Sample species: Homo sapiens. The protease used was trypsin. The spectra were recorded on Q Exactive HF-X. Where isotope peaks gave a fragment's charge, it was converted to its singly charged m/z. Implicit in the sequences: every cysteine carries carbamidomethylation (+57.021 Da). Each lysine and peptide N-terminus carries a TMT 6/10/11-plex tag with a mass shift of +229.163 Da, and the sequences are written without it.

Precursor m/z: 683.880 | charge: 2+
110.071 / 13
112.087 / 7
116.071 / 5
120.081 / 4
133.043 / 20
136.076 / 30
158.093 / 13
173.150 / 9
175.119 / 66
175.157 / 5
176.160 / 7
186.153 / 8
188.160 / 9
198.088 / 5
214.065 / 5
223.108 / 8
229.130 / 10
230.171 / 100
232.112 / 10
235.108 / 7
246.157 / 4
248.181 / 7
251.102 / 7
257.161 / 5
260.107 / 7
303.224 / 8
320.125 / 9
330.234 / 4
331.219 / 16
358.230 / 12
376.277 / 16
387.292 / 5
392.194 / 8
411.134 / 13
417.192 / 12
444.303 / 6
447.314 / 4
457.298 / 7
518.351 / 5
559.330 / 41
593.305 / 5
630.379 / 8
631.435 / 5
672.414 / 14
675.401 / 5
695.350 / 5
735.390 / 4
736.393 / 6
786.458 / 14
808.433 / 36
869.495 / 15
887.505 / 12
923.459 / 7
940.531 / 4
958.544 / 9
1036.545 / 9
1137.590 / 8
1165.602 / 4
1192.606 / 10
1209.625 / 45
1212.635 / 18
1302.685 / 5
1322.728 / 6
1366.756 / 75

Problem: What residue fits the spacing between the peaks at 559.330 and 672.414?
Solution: The separation is 113.084, consistent with leucine or isoleucine (L/I) at residue mass 113.084.

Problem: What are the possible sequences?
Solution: TLDINTAYAR
Posterior probability: 99%

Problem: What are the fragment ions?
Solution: immonium R-17 = 112.09, immonium Y = 136.08, y1-17 = 158.09, y1 = 175.12, y2-17 = 229.13, whole tag = 230.17, y2 = 246.16, a1 = 303.22, b1 = 331.22, y3-17 = 392.19, b2 = 444.30, b3 = 559.33, b4 = 672.41, y6 = 695.35, b5 = 786.46, y7 = 808.43, b6-18 = 869.50, b6 = 887.51, y8 = 923.46, b7-18 = 940.53, b7 = 958.54, y9 = 1036.55, parent = 1366.76

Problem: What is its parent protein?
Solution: MICOS complex subunit MIC60 (IMMT, Q16891), residues 536 to 545.

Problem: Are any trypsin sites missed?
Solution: Zero.

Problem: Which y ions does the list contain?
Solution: y1, y2, y6, y7, y8 and y9.